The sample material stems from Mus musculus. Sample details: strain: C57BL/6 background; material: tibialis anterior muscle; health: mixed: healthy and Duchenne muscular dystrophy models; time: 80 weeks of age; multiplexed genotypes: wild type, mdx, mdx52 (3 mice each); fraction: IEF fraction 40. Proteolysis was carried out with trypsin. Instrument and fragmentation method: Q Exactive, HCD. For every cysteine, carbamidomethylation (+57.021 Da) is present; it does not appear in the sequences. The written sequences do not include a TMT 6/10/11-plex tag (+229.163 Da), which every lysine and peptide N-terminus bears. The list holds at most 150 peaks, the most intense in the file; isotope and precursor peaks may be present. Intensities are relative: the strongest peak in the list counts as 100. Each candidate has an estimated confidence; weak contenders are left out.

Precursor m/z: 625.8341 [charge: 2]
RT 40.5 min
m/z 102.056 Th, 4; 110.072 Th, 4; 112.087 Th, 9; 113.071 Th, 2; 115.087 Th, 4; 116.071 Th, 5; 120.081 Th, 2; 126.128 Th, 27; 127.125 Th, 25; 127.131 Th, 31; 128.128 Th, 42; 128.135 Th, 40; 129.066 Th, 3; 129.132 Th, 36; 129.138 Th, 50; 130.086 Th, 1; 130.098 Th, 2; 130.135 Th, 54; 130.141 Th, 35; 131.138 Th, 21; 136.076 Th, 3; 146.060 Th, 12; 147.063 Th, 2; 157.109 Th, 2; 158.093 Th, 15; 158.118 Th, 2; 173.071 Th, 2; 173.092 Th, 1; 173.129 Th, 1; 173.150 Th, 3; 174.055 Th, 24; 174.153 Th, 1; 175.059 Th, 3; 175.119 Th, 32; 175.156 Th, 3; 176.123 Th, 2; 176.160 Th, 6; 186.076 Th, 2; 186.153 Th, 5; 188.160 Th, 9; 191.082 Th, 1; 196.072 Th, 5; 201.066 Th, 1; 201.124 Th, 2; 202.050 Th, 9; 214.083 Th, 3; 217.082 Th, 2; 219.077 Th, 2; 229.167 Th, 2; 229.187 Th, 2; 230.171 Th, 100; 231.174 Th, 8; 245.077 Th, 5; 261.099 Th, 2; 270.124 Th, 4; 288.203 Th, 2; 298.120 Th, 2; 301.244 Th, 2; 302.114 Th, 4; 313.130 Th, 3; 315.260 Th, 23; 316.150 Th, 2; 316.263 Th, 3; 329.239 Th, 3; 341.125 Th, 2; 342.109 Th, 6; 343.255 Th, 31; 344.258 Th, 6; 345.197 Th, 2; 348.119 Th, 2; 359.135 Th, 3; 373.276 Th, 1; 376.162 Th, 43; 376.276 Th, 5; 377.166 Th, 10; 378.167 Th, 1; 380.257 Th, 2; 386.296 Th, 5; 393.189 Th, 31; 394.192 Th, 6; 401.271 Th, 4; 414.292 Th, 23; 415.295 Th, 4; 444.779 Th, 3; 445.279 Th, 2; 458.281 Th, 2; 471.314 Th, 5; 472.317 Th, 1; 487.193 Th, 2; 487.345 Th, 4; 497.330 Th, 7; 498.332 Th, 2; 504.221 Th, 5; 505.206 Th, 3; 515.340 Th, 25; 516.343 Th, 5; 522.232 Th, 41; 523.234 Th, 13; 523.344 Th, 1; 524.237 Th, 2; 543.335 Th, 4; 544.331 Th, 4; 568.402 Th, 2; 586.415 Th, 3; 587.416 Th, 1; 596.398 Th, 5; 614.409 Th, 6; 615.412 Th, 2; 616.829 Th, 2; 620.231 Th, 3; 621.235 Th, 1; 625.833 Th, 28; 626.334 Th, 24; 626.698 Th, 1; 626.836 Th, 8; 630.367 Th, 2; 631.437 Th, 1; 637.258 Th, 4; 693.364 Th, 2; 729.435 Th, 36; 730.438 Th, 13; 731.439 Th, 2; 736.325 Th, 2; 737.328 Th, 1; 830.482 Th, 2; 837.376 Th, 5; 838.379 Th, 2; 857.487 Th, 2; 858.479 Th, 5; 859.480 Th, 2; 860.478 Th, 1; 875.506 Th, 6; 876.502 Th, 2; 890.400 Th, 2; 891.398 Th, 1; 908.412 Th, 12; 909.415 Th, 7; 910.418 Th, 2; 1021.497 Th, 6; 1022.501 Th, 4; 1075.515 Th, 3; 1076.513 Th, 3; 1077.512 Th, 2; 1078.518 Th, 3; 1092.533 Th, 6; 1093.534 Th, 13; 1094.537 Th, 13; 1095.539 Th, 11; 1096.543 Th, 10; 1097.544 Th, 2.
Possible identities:
- LATVDEW[Dioxidation]R | highly likely, 90%
PTMs: dioxidation on W7; Molecular formula: C52[13C]4H88N13[15N]O18; Monoisotopic mass: 1249.6506 Da; Precursor mass error: +2.5 ppm; From protein: N-acylneuraminate cytidylyltransferase (Cmas, Q99KK2); Position in protein: 349-356; Organism: Mus musculus
Fragment ions:
- imm E, 102.056
- imm R-NH3, 112.087
- reporter, 126.128
- reporter, 127.125
- reporter, 127.131
- reporter, 128.128
- reporter, 128.135
- reporter, 129.132
- reporter, 129.138
- reporter, 130.135
- reporter, 130.141
- reporter, 131.138
- y1-H2O, 157.109
- y1-NH3, 158.093
- int(AT), 173.092
- int(TV-CO), 173.129
- y1, 175.119
- y1 isotope, 176.123
- int(TV), 201.124
- int(DE-CO), 217.082
- intact tag, 230.171
- intact tag isotope, 231.174
- int(DE), 245.077
- a1, 315.260
- int(TVD), 316.150
- a1 isotope, 316.263
- b1, 343.255
- b1 isotope, 344.258
- int(EW[Dioxidation]), 348.119
- y2-NH3, 376.162
- y2-NH3 isotope, 377.166
- y2-NH3 2nd isotope, 378.167
- a2, 386.296
- y2, 393.189
- y2 isotope, 394.192
- b2, 414.292
- b2 isotope, 415.295
- a3, 487.345
- b3-H2O, 497.330
- b3-H2O isotope, 498.332
- y3-H2O, 504.221
- y3-NH3, 505.206
- b3, 515.340
- b3 isotope, 516.343
- y3, 522.232
- y3 isotope, 523.234
- y3 2nd isotope, 524.237
- a4, 586.415
- a4 isotope, 587.416
- b4-H2O, 596.398
- b4, 614.409
- b4 isotope, 615.412
- precursor-H2O++, 616.829
- y4-NH3, 620.231
- y4-NH3 isotope, 621.235
- precursor++, 625.833
- precursor++ isotope, 626.334
- precursor++ 2nd isotope, 626.836
- y4, 637.258
- b5, 729.435
- b5 isotope, 730.438
- b5 2nd isotope, 731.439
- y5, 736.325
- y5 isotope, 737.328
- a6, 830.482
- y6, 837.376
- y6 isotope, 838.379
- b6, 858.479
- b6 isotope, 859.480
- b6 2nd isotope, 860.478
- y7-H2O, 890.400
- y7-H2O isotope, 891.398
- y7, 908.412
- y7 isotope, 909.415
- y7 2nd isotope, 910.418